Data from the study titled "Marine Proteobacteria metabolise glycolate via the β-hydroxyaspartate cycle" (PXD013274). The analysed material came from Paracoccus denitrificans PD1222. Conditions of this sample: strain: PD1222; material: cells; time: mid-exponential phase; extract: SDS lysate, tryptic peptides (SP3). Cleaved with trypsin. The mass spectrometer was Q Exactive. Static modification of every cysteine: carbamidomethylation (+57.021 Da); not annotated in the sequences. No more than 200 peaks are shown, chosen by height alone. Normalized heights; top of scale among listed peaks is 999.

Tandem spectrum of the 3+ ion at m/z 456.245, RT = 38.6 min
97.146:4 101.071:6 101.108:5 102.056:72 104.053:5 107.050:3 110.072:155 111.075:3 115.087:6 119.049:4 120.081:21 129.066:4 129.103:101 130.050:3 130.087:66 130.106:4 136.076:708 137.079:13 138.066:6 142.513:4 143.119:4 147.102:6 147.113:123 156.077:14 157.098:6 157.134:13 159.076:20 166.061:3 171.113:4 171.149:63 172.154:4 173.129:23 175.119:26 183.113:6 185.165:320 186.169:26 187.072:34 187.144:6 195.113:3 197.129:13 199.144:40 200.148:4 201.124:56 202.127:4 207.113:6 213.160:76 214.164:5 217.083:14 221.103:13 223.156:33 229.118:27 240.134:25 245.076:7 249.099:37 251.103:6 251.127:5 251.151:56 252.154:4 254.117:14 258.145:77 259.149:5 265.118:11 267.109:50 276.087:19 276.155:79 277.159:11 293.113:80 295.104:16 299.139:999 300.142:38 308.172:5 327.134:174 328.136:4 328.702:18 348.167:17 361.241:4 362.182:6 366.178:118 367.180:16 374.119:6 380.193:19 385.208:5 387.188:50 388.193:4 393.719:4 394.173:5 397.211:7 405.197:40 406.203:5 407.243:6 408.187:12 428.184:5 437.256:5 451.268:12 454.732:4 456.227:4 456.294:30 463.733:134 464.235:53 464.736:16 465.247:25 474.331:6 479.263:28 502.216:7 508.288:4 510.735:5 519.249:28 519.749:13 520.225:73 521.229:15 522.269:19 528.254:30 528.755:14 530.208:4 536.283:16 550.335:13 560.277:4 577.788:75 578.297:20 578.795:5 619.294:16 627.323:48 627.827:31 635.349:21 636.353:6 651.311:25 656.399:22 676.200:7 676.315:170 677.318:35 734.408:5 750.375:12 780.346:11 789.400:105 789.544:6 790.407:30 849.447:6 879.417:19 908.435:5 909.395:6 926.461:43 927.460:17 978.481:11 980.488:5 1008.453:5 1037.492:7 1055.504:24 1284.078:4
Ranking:
* IVVEHLGVDEEK	very high
Chemical formula: C60H99N15O21; Explained intensity: 44%; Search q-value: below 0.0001; Measured neutral mass: 1365.713 Da
Assigned peaks:
| m/z | ion |
|---|---|
| 101.11 | immonium K |
| 102.06 | immonium E |
| 110.07 | immonium H |
| 111.08 | immonium H M+1 |
| 129.10 | y1-H2O |
| 130.09 | y1-NH3 |
| 130.11 | y1-H2O M+1 |
| 147.11 | y1 |
| 185.17 | a2 |
| 186.17 | a2 M+1 |
| 213.16 | b2 |
| 214.16 | b2 M+1 |
| 258.15 | y2-H2O |
| 259.15 | y2-H2O M+1 |
| 276.16 | y2 |
| 277.16 | y2 M+1 |
| 308.17 | int(HLG) |
| 348.17 | int(VEH-H2O) |
| 362.18 | int(EHL-H2O) |
| 366.18 | int(VEH) |
| 367.18 | int(VEH) M+1 |
| 374.12 | int(DEE) |
| 380.19 | int(EHL) |
| 385.21 | int(LGVD) |
| 387.19 | y3-H2O |
| 388.19 | y3-H2O M+1 |
| 405.20 | y3 |
| 406.20 | y3 M+1 |
| 407.24 | int(HLGV) |
| 463.73 | y8 2+ |
| 464.24 | y8 2+ M+1 |
| 464.74 | y8 2+ M+2 |
| 465.25 | int(VVEH) |
| 479.26 | int(VEHL) |
| 502.22 | y4-H2O |
| 519.25 | y9-H2O 2+ |
| 519.75 | y9-H2O 2+ M+1 |
| 520.23 | y4 |
| 521.23 | y4 M+1 |
| 528.25 | y9 2+ |
| 528.76 | y9 2+ M+1 |
| 577.79 | y10 2+ |
| 619.29 | y5 |
| 627.32 | y11 2+ |
| 627.83 | y11 2+ M+1 |
| 676.32 | y6 |
| 677.32 | y6 M+1 |
| 789.40 | y7 |
| 790.41 | y7 M+1 |
| 926.46 | y8 |
| 927.46 | y8 M+1 |
| 1037.49 | y9-H2O |
| 1055.50 | y9 |